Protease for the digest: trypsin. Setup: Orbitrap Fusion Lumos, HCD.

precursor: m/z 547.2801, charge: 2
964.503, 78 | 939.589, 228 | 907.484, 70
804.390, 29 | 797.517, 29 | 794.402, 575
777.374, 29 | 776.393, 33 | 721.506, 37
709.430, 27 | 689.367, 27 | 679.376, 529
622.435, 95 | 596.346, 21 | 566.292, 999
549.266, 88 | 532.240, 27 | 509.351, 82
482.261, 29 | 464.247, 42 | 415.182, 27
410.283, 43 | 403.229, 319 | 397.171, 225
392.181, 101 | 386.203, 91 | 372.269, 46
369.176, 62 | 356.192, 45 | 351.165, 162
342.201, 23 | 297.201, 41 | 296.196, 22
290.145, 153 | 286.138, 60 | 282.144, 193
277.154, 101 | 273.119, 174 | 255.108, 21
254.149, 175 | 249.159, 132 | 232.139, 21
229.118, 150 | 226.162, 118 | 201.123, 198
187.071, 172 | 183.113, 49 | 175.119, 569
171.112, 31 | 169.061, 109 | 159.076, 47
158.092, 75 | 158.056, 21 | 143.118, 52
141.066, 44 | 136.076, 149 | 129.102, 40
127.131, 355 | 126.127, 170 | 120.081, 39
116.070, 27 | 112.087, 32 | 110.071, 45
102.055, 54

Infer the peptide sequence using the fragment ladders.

The neutral mass is 1092.546 Da for the 2+ precursor at m/z 547.2801.

Series: y; read from: C-terminus; start: water plus a proton (19.018):
y1 175.119: +156.101 = R
y2 290.145: +115.026 = D
y3 403.229: +113.084 = L/I
y4 566.292: +163.063 = Y
y5 679.376: +113.084 = L/I
y6 794.402: +115.026 = D
y7 907.484: +113.082 = L/I
y8 964.503: +57.019 = G
From the final y ion to the whole peptide (MH+): 129.05 = E

b-ion ladder, read starting at the N-terminus, from a single proton (1.007):
b? 187.071: +186.064 = possibly W, or A + D, or E + G
b? 415.182: +228.111 = possibly D + L/I, or E + V, or M + P

The spectrum matches EGLDIYLDR, whose calculated mass is 1092.545 Da. Caveat: nothing in these steps tells L from I.

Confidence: near certain
Matched peaks:
* 566.292 = y4
* 794.402 = y6
* 175.119 = y1
* 679.376 = y5
* 403.229 = y3
* 397.171 = b4-H2O
* 201.123 = int LD-CO
* 282.144 = b3-H2O
* 273.119 = y2-NH3
* 187.071 = b2
* 290.145 = y2
* 229.118 = int LD
* 136.076 = imm(Y)
* 249.159 = int IY-CO
* 169.061 = b2-H2O
* 277.154 = int IY
* 392.181 = int DIY
* 386.203 = y3-NH3
* 549.266 = y4-NH3
* 964.503 = y8
* 158.092 = y1-NH3
* 907.484 = y7
* 286.138 = int GLD
* 102.055 = a1
* 143.118 = int GL-CO
* 159.076 = a2
* 776.393 = y6-H2O
* 112.087 = imm(R-NH3)
* 171.112 = int GL
* 777.374 = y6-NH3
* 415.182 = b4
* 342.201 = int LDI